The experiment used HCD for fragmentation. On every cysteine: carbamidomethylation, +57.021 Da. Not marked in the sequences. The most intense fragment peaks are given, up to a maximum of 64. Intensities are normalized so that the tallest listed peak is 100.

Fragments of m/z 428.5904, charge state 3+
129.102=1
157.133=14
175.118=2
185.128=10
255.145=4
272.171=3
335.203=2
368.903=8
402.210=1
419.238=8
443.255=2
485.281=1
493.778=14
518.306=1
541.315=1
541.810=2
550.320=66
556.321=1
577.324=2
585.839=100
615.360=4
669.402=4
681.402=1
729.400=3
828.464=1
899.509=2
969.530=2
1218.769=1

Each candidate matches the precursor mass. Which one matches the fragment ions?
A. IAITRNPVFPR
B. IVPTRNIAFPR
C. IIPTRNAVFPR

IAITRNPVFPR, listed as A. Matched b and y ions per candidate: 13 for A, 5 for B and 5 for C.

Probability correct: 0.99
Fragment assignments: 175.118 (y1 +R), 272.171 (y2 +P), 419.238 (y3 +F), 518.306 (y4 +V), 615.360 (y5 +P), 729.400 (y6 +N), 443.255 (y7^2 +R), 493.778 (y8^2 +T), 550.320 (y9^2 +I), 585.839 (y10^2 +A), 185.128 (b2 +IA), 669.402 (b6), 335.203 (b6^2), 255.145 (y2-NH3), 402.210 (y3-NH3), 969.530 (y8-NH3), 541.315 (y9-H2O^2), 541.810 (y9-NH3^2), 577.324 (y10-NH3^2), 157.133 (a2), 485.281 (internal ITRN)